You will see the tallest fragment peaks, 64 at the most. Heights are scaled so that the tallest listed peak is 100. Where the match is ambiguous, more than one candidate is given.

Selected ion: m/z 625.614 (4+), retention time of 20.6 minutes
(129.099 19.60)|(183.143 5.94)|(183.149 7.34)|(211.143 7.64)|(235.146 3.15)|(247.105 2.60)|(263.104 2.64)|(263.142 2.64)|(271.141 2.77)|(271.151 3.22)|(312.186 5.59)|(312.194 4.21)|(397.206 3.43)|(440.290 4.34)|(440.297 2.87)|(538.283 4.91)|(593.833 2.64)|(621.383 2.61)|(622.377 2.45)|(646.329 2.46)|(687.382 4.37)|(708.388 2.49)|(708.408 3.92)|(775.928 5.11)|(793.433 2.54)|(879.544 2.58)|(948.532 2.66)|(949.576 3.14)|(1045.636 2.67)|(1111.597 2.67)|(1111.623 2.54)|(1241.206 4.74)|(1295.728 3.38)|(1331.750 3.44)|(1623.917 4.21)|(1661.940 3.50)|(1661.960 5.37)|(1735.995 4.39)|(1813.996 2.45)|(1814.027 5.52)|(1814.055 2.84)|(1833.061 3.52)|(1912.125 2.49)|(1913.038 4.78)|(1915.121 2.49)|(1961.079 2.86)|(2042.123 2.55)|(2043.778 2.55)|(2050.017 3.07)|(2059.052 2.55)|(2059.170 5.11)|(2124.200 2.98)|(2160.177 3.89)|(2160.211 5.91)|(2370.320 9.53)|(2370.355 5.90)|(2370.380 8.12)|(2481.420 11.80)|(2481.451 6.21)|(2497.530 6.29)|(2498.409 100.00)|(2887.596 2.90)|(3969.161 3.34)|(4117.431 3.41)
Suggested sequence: KPITPETAEKLARDLKAVKYVE
Probability: 90%
Lower-ranked matches: none in contention
Formula: C113H191N29O34
Calculated mass: 2498.4108 Da
Source protein: Cell division control protein 42 homolog (CDC42, P60953)
Protein's organism: Homo sapiens
Neutral mass: 2498.427 Da
Order taken from the database: K1-T4, P5-A8, E9-D14, L15-K16, A17-V18, Y20-E22
Fragment ions: 440.290 = b4 | 538.283 = y4 | 687.382 = y18+++ | 708.388 = y6 | 775.928 = b14++ | 949.576 = y8 | 1045.636 = b19++ | 1661.960 = y14 | 2042.123 = y18-H2O

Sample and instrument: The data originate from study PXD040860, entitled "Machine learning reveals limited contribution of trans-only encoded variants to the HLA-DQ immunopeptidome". This sample is of Homo sapiens origin. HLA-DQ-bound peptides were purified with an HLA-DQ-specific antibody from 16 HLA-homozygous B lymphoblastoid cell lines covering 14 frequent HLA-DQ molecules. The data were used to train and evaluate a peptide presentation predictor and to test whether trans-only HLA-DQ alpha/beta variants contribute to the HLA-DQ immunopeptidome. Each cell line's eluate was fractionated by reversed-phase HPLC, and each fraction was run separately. Note that the peptides were measured with no protease digestion. The instrument in this experiment was TripleTOF 5600.